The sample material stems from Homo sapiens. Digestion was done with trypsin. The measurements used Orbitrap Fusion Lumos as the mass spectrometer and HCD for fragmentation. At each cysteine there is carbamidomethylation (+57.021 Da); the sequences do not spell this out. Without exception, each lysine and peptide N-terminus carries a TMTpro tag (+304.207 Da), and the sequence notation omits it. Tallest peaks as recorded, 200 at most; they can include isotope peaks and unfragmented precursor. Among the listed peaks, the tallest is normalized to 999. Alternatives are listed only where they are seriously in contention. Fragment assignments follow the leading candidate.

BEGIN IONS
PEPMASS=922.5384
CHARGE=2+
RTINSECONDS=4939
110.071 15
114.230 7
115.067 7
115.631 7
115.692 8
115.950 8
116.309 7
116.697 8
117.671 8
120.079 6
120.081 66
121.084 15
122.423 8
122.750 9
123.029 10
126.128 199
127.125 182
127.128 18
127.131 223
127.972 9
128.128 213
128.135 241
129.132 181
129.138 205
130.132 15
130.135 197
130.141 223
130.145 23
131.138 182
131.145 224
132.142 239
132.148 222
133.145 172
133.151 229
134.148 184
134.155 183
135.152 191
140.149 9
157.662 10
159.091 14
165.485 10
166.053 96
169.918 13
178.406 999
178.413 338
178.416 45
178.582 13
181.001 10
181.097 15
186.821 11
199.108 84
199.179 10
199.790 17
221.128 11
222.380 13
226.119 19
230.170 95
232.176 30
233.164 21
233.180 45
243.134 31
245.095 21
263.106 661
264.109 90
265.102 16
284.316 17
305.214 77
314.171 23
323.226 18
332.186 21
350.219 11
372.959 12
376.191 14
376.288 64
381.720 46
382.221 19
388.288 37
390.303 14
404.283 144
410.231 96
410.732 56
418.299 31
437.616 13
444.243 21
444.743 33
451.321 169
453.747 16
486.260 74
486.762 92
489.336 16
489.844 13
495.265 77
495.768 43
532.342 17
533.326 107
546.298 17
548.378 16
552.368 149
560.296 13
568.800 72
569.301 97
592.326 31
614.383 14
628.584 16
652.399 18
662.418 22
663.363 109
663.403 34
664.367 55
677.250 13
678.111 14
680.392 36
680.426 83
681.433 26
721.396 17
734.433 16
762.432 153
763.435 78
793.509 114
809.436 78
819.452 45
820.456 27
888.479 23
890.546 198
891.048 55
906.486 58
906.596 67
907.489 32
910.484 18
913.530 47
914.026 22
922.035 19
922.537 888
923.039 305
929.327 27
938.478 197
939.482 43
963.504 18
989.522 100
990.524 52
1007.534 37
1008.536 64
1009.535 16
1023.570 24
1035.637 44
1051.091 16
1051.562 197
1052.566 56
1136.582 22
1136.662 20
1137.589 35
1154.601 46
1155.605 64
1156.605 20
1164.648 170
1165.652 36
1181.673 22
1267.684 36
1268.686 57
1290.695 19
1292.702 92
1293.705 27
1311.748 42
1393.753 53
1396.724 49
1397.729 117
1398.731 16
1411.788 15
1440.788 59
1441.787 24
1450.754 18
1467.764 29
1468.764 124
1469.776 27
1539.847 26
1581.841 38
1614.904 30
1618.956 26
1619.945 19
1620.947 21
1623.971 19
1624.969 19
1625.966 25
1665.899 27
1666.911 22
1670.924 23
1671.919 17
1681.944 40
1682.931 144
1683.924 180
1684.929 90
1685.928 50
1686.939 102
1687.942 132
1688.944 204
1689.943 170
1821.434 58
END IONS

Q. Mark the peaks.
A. 451.32 is y1+ +K | 552.37 is y2+ +T | 680.43 is y3+ +Q | 793.51 is y4+ +L | 906.60 is y5+ +L | 1035.64 is y6+ +E | 1311.75 is y8+ +FE | 1440.79 is y9+ +E | 404.28 is b1+ +V | 533.33 is b2+ +E | 680.39 is b3+ +F | 809.44 is b4+ +E | 938.48 is b5+ +E | 1051.56 is b6+ +L | 1164.65 is b7+ +L | 1292.70 is b8+ +Q | 1393.75 is b9+ +T | 662.42 is y3-H2O+ | 663.40 is y3-NH3+ | 376.29 is a1+ | 652.40 is a3+ | 910.48 is a5+ | 1023.57 is a6+ | 913.53 is precursor-H2O++ | 922.54 is precursor++ | 120.08 is F immonium | 305.21 is tag ion | 126.13 is tag reporter | 127.13 is tag reporter | 127.13 is tag reporter | 127.13 is tag reporter | 128.13 is tag reporter | 128.14 is tag reporter | 129.13 is tag reporter | 129.14 is tag reporter | 130.13 is tag reporter | 130.14 is tag reporter | 130.14 is tag reporter | 130.15 is tag reporter | 131.14 is tag reporter | 131.15 is tag reporter | 132.14 is tag reporter | 132.15 is tag reporter | 133.15 is tag reporter | 133.15 is tag reporter | 134.15 is tag reporter | 134.16 is tag reporter | 135.15 is tag reporter | 121.08 is F immonium isotope | 681.43 is y3+ isotope | 914.03 is precursor-H2O++ isotope | 923.04 is precursor++ isotope | 939.48 is b5+ isotope | 1052.57 is b6+ isotope | 1165.65 is b7+ isotope | 1293.71 is b8+ isotope | 1441.79 is y9+ isotope

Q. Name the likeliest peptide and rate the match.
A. VEFEELLQTK
Conf.: 0.99